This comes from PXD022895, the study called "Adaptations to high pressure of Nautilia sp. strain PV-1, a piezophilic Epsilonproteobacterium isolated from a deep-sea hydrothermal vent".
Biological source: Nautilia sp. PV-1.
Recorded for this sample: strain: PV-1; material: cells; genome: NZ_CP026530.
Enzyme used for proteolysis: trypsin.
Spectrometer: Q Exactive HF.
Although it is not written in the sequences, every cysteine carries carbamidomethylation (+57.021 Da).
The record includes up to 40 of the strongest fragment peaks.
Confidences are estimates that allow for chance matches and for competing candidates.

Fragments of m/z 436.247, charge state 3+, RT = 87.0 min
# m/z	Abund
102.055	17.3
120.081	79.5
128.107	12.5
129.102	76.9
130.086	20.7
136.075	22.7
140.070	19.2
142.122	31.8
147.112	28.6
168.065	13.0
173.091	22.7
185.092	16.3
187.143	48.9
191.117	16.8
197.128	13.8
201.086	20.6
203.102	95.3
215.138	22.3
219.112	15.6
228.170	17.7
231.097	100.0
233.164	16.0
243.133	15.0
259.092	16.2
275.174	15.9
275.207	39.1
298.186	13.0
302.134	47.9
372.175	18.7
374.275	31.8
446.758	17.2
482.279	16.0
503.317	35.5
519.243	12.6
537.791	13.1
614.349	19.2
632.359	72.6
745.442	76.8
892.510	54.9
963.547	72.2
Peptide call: ITEAFLEEVKK, firm, 99%
Molecular formula: C60H99N13O19
Cleavages seen: 9 of 10
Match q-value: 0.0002
Residues whose order the peaks leave open: I1-T2
Ions assigned:
147.112  y1
275.207  y2
374.275  y3
503.317  y4
632.359  y5
745.442  y6
892.510  y7
446.758  y7++
963.547  y8
482.279  y8++
215.138  b2
129.102  y1-H2O
130.086  y1-NH3
614.349  y5-H2O
537.791  y9-H2O++
197.128  b2-H2O
187.143  a2
173.091  int. EA-CO
191.117  int. AF-CO
201.086  int. EA
203.102  int. TE-CO
219.112  int. AF
228.170  int. VK
231.097  int. TE
243.133  int. LE
259.092  int. EE
302.134  int. TEA
372.175  int. LEE
519.243  int. FLEE
102.055  imm(E)
120.081  imm(F)